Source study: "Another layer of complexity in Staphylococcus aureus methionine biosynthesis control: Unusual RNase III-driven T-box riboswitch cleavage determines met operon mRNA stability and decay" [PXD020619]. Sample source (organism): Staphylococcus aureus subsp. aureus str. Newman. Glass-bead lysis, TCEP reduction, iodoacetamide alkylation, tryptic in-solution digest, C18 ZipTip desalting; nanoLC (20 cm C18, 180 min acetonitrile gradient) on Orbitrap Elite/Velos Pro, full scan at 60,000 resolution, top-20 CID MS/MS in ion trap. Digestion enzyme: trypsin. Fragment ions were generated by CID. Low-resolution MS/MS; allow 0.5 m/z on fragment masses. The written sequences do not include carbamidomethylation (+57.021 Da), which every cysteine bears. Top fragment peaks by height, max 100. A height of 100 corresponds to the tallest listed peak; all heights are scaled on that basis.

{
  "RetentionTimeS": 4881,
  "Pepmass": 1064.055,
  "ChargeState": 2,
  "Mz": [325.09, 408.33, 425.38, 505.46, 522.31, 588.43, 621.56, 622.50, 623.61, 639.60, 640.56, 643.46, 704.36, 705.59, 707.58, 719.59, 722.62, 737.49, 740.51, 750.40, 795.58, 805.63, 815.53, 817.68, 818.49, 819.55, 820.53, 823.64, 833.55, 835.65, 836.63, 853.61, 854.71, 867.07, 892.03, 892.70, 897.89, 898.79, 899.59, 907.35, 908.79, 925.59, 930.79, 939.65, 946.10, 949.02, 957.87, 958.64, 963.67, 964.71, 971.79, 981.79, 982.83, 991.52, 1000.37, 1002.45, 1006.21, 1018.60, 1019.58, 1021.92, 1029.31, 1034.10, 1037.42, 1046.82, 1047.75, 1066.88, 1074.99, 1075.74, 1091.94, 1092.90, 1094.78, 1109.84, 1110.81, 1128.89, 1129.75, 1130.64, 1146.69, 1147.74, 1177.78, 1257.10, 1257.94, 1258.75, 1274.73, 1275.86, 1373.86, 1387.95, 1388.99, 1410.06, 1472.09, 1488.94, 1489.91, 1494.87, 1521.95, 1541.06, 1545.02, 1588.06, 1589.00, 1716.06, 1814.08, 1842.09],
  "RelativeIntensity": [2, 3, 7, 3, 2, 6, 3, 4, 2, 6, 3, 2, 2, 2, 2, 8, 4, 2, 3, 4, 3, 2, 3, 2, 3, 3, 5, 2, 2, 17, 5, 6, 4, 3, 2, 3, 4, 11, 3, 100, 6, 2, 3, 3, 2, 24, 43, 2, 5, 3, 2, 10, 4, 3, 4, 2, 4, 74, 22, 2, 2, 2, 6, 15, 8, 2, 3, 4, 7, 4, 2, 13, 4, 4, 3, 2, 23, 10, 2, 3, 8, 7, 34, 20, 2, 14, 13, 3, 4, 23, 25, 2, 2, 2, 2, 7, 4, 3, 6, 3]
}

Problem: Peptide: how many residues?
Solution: 19 residues long.

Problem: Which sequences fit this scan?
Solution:
1. VNTPQVTIQQPTTMYGVNK[+8.0142] (99%)

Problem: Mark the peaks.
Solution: 408.33 y(4)-NH3, 425.38 y(4), 522.31 b(5)-H2O, 588.43 y(5), 621.56 b(6)-H2O, 622.50 b(6)-NH3, 639.60 b(6), 640.56 b(6) isotope, 719.59 y(6), 722.62 b(7)-H2O, 740.51 b(7), 820.53 y(7), 835.65 b(8)-H2O, 853.61 b(8), 907.35 y(16)^2, 957.87 y(17)^2, 963.67 b(9)-H2O, 981.79 b(9), 982.83 b(9) isotope, 1018.60 y(9), 1019.58 y(9) isotope, 1109.84 b(10), 1110.81 b(10) isotope, 1128.89 y(10)-H2O, 1146.69 y(10), 1147.74 y(10) isotope, 1257.94 y(11)-NH3, 1258.75 y(11)-NH3 isotope, 1274.73 y(11), 1275.86 y(11) isotope, 1387.95 y(12), 1388.99 y(12) isotope, 1488.94 y(13), 1489.91 y(13) isotope, 1521.95 b(14)-H2O, 1588.06 y(14), 1589.00 y(14) isotope, 1716.06 y(15), 1842.09 b(17)-NH3

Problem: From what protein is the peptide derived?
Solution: Uncharacterized epimerase/dehydratase SAV0553 (SAV0553, Q99W56), residues 128 to 146.

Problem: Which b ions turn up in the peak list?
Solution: b6, b7, b8, b9 and b10.

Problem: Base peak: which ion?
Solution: Peak at m/z 907.35, assigned y(16)^2: the last 16 residues (PQVTIQQPTTMYGVNK), charge 2+.